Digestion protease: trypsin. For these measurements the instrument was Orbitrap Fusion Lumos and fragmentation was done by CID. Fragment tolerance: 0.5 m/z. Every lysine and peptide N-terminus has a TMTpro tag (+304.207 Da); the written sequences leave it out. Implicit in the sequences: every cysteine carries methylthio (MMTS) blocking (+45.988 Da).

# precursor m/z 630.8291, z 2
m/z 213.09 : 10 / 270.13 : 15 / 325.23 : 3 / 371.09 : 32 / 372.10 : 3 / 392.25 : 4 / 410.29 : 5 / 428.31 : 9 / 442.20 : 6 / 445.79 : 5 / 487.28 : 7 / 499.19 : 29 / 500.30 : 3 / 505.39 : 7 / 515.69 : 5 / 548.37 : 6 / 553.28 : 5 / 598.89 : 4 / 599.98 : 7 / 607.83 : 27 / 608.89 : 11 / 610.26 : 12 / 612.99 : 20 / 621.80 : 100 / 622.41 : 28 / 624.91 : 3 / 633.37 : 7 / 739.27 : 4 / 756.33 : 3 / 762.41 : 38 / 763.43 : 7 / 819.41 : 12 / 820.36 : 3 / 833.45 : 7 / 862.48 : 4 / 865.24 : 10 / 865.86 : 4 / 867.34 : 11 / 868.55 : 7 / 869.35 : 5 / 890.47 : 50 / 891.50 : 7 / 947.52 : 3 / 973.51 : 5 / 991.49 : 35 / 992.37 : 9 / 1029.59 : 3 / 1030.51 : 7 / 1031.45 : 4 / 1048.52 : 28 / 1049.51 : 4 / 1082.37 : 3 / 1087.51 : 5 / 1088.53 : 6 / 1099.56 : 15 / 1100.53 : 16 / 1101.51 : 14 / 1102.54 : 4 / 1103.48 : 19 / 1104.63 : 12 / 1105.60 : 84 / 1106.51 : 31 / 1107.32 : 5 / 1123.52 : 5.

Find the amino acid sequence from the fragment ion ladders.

Precursor m/z = 630.8291, charge = 2+, neutral mass = 1259.644 Da.

y series from the C-terminal end, starting value H2O + H+ (19.018):
y2 213.09: +194.07 = possibly G + H, or P + P (order not shown)
y3 270.13: +57.04 = G
y4 371.09: +100.96 = T
y5 442.20: +71.11 = A
y6 499.19: +56.99 = G
y8 756.33: +257.14 = possibly A + W, or E + Q, or R + T (order not shown)
Delta (MH+ - last y): 504.32 = possibly A + E, or L/I + S, or T + V, after taking off the terminal +304.21 (order not shown)

b series, reading in from the N-terminus, initial value a proton (1.007):
b1 392.25: +391.24 = S with the terminal +304.21
b2 505.39: +113.14 = L/I
b3 633.37: +127.98 = Q
b4 762.41: +129.04 = E
b5 819.41: +57.00 = G
b6 890.47: +71.06 = A
b7 991.49: +101.02 = T
b8 1048.52: +57.03 = G
b9 1105.60: +57.08 = G
How far from the last b ion to MH+ minus water? 137.04 = H

For the matched peptide, SLQEGATGGH, the calculated mass is 1259.643 Da. The masses do not tell L from I, so that choice is not read from the ladders.

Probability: 99%
Peak identities: 213.09 [y2 +GH]; 270.13 [y3 +G]; 371.09 [y4 +T]; 442.20 [y5 +A]; 499.19 [y6 +G]; 756.33 [y8 +QE]; 392.25 [b1 +S]; 505.39 [b2 +L]; 633.37 [b3 +Q]; 762.41 [b4 +E]; 819.41 [b5 +G]; 890.47 [b6 +A]; 991.49 [b7 +T]; 1048.52 [b8 +G]; 1105.60 [b9 +G]; 610.26 [y7-H2O]; 739.27 [y8-NH3]; 487.28 [b2-H2O]; 973.51 [b7-H2O]; 1030.51 [b8-H2O]; 1087.51 [b9-H2O]; 1088.53 [b9-NH3]; 862.48 [a6]; 621.80 [precursor-H2O++]; 372.10 [y4 13C]; 500.30 [y6 13C]; 763.43 [b4 13C]; 820.36 [b5 13C]; 891.50 [b6 13C]; 992.37 [b7 13C]; 1049.51 [b8 13C]; 1106.51 [b9 13C]